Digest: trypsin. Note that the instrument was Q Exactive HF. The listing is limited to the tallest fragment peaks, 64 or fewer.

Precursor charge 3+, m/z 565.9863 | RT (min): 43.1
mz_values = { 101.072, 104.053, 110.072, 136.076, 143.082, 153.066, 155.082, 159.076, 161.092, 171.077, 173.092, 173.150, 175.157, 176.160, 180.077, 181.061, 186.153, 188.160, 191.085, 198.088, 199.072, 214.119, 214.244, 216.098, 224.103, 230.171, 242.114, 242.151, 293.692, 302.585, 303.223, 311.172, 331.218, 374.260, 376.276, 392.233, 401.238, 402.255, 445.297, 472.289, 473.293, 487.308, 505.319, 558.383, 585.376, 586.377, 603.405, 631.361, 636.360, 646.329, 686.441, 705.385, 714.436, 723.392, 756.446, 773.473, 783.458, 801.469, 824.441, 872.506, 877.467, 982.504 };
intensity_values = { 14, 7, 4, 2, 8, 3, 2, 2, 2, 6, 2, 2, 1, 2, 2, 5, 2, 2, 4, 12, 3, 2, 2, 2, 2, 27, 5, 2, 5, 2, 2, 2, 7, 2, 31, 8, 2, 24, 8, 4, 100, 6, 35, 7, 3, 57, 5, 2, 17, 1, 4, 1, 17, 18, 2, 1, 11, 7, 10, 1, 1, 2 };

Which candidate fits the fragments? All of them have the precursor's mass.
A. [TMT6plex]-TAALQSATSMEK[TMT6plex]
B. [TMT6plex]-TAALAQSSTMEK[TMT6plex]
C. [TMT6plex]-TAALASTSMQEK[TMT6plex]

A, namely [TMT6plex]-TAALQSATSMEK[TMT6plex]. For the b and y ions, the match counts are 13 for A, 9 for B and 6 for C.

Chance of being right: 99%
Fragment annotation:
m/z 101.072: Imm-Q
m/z 104.053: Imm-M
m/z 143.082: int. AA
m/z 155.082: int. AT-H2O
m/z 159.076: int. SA
m/z 173.092: int. AT
m/z 198.088: int. QS-H2O
m/z 216.098: int. QS
m/z 230.171: intact tag
m/z 242.151: int. LQ
m/z 303.223: a_1
m/z 331.218: b_1
m/z 374.260: a_2
m/z 376.276: y_1
m/z 402.255: b_2
m/z 445.297: a_3
m/z 473.293: b_3
m/z 487.308: y_2-H2O
m/z 505.319: y_2
m/z 558.383: a_4
m/z 586.377: b_4
m/z 636.360: y_3
m/z 686.441: a_5
m/z 705.385: y_4-H2O
m/z 714.436: b_5
m/z 723.392: y_4
m/z 773.473: a_6
m/z 783.458: b_6-H2O
m/z 801.469: b_6
m/z 824.441: y_5
m/z 872.506: b_7
m/z 877.467: y_6-H2O
m/z 982.504: y_7